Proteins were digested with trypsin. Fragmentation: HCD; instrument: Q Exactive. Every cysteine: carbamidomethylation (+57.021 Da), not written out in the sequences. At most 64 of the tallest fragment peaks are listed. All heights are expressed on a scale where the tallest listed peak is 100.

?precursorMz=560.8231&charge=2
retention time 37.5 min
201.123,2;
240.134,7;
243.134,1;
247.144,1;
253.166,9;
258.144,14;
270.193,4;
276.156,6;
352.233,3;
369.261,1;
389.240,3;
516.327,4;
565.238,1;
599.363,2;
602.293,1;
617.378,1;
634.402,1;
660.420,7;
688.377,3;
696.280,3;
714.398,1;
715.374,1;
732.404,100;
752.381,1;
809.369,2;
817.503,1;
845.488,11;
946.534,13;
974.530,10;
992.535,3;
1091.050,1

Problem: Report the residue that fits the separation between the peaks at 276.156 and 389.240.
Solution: Difference 113.084, in line with leucine or isoleucine (L/I) (residue mass 113.084).

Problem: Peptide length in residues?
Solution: Peptide length = 9 residues.

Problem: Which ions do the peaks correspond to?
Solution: 276.156 y2 +EK; 389.240 y3 +I; 752.381 y6 +FTD; 270.193 b2 +IR; 369.261 b3 +V; 516.327 b4 +F; 617.378 b5 +T; 732.404 b6 +D; 845.488 b7 +I; 974.530 b8 +E; 258.144 y2-H2O; 253.166 b2-NH3; 352.233 b3-NH3; 599.363 b5-H2O; 714.398 b6-H2O; 715.374 b6-NH3; 946.534 a8; 243.134 internal IE; 247.144 internal VF

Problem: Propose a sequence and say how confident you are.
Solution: IRVFTDIEK (99%)

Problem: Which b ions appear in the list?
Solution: b2, b3, b4, b5, b6, b7 and b8.